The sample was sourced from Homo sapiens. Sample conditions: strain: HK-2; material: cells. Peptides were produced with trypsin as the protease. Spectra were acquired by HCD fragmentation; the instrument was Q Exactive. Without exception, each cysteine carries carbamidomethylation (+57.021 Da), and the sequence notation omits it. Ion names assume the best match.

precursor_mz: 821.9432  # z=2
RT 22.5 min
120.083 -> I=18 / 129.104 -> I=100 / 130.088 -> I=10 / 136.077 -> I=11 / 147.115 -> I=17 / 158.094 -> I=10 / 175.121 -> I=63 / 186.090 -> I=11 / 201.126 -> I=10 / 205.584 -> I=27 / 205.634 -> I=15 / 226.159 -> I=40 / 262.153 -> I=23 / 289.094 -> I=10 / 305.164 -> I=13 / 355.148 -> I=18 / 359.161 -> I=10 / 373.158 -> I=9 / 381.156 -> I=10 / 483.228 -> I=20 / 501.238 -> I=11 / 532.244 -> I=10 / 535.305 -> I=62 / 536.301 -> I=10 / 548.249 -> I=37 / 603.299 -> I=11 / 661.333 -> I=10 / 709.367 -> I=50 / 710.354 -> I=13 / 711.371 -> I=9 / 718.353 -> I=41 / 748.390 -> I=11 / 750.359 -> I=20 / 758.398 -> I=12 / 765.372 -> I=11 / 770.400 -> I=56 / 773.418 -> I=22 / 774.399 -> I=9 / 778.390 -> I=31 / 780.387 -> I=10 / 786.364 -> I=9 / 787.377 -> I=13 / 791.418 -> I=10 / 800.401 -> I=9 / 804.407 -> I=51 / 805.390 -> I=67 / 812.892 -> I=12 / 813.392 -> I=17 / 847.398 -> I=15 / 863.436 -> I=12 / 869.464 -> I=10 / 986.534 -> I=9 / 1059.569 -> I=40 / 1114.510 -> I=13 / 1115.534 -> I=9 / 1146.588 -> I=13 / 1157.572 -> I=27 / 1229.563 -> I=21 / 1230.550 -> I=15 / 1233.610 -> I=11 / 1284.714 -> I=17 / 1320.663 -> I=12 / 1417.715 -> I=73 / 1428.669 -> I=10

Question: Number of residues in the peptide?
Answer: A total of 16 residues.

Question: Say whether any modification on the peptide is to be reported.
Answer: Modifications to report: none.

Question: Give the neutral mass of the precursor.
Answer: The calculation (m/z − 1.00728) × 2 returns 1641.872 Da.

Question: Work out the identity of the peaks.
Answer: 175.121 = y1 +R; 532.244 = y5; 603.299 = y6 +A; 750.359 = y7 +F; 863.436 = y8 +I; 1059.569 = y10 +PV; 1146.588 = y11 +S; 1233.610 = y12 +S; 1320.663 = y13 +S; 1417.715 = y14 +P; 709.367 = y14++; 773.418 = y15++ +K; 226.159 = b2 +PK; 158.094 = y1-NH3; 186.090 = int(AGG); 359.161 = int(PSSS); 120.083 = Imm-F

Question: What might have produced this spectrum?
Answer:
1. PKPSSSPVIFAGGQDR - 99%

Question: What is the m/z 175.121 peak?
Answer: Ion y1 is the peak at m/z 175.121: the last residue (R), charge 1+.

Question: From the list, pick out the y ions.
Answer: y1, y5, y6, y7, y8, y10, y11, y12, y13, y14 and y15.

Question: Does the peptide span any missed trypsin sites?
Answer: No site was missed.